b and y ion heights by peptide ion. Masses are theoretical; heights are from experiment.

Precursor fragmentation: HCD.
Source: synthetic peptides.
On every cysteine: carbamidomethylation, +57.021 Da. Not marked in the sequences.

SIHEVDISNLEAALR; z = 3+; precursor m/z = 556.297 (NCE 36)
175.119 28 y1
201.123 9 b2
288.203 9 y2
338.182 24 b3
341.164 5 b6²⁺
359.240 23 y3
430.277 100 y4
441.222 2 b8²⁺
467.225 37 b4
554.785 2 b10²⁺
559.320 96 y5
566.293 24 b5
672.404 29 y6
681.320 72 b6
786.447 19 y7
794.404 19 b7
873.479 8 y8
881.436 7 b8
995.479 8 b9

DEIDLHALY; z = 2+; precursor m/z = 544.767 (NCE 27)
182.081 52 y1
245.077 100 b2
295.165 4 y2
358.161 8 b3
362.169 1 b6²⁺
397.688 9 b7²⁺
422.732 12 y7²⁺
454.230 2 b8²⁺
473.188 6 b4
503.261 12 y4
586.272 1 b5
616.345 15 y5
723.331 6 b6
731.372 63 y6
794.368 35 b7
844.456 80 y7
907.452 51 b8

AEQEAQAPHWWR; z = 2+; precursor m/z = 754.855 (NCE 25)
175.119 14 y1
201.087 8 b2
329.146 20 b3
361.198 25 y2
458.188 18 b4
526.265 2 y8²⁺
529.225 21 b5
547.278 21 y3
590.786 6 y9²⁺
654.815 40 y10²⁺
657.284 16 b6
684.336 6 y4
719.337 10 y11²⁺
728.321 37 b7
781.389 100 y5
852.426 51 y6
962.433 13 b9
980.485 33 y7
1051.522 28 y8
1148.512 16 b10
1180.565 14 y9
1308.623 2 y10
1334.591 8 b11

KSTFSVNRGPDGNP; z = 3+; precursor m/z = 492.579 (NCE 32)
116.071 100 y1
216.134 6 b2
230.114 1 y2
317.182 2 b3
460.751 4 b8²⁺
464.250 4 b4
489.262 5 b9²⁺
537.788 1 b10²⁺
551.282 4 b5
595.302 17 b11²⁺
623.812 32 b12²⁺
680.834 40 b13²⁺
920.495 1 b8

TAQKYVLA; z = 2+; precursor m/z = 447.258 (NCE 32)
173.092 66 b2
203.139 62 y2
296.658 3 b5²⁺
301.151 20 b3
429.246 25 b4
592.309 76 b5
593.366 9 y5
691.377 100 b6
721.424 12 y6
792.461 3 y7
804.461 7 b7

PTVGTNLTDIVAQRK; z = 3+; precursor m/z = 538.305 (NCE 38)
147.113 7 y1
199.108 34 b2
216.140 3 y3²⁺
251.658 7 y4²⁺
298.176 6 b3
301.193 7 y5²⁺
303.214 7 y2
355.198 7 b4
357.735 7 y6²⁺
415.248 4 y7²⁺
431.272 18 y3
456.245 6 b5
465.772 6 y8²⁺
502.310 97 y4
522.314 4 y9²⁺
570.288 42 b6
579.336 6 y10²⁺
601.378 100 y5
629.859 4 y11²⁺
658.370 10 y12²⁺
683.372 14 b7
707.904 4 y13²⁺
714.462 51 y6
758.428 3 y14²⁺
784.420 4 b8
829.489 58 y7
899.447 21 b9
930.537 55 y8
1043.621 11 y9
1157.664 6 y10
1258.711 1 y11
1315.733 6 y12

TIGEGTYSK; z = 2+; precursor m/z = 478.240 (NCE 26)
147.113 1 y1
215.139 33 b2
234.145 4 y2
272.160 3 b3
397.208 4 y3
427.716 3 y8²⁺
555.277 8 y5
684.320 3 y6
741.341 100 y7
854.425 2 y8

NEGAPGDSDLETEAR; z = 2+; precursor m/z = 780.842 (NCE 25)
244.093 24 b2
246.156 2 y2
301.114 36 b3
372.151 26 b4
476.246 3 y4
595.270 58 y11²⁺
605.289 2 y5
630.789 4 y12²⁺
659.299 2 y13²⁺
718.373 3 y6
723.821 1 y14²⁺
833.400 2 y7
920.432 6 y8
1035.459 2 y9
1092.480 5 y10
1189.533 100 y11
1260.570 3 y12
1317.592 10 y13

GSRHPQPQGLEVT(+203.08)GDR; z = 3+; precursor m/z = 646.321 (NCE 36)
175.119 55 y1
268.140 7 b5²⁺
290.146 2 y2
301.162 60 b3
332.170 50 b6²⁺
347.167 7 y3
380.696 7 b7²⁺
438.221 72 b4
444.725 9 b8²⁺
525.259 2 y8²⁺
529.778 2 b10²⁺
535.274 8 b5
594.299 5 b11²⁺
643.834 2 b12²⁺
651.294 5 y4
663.332 100 b6
750.363 11 y5
879.405 15 y6
888.443 5 b8
945.465 3 b9
992.490 5 y7
1049.511 29 y8
1177.570 2 y9
1187.592 6 b11
1274.622 29 y10

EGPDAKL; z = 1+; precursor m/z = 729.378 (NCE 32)
187.071 7 b2
260.197 100 y2
284.124 72 b3
331.234 84 y3
399.151 30 b4
446.261 5 y4
470.188 74 b5
543.314 49 y5
598.283 33 b6
600.335 44 y6

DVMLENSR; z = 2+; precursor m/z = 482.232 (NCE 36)
175.119 19 y1
215.103 43 b2
262.151 6 y2
346.143 5 b3
376.194 26 y3
505.237 66 y4
618.321 88 y5
749.361 100 y6

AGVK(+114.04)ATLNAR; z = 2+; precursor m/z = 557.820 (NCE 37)
129.066 1 b2
175.119 7 y1
228.134 4 b3
246.156 4 y2
360.199 8 y3
378.224 1 b7²⁺
435.246 2 b8²⁺
444.257 10 y7²⁺
470.272 4 b4
473.283 12 y4
493.791 2 y8²⁺
574.331 45 y5
645.368 100 y6
869.484 1 b8
887.506 30 y7
986.574 2 y8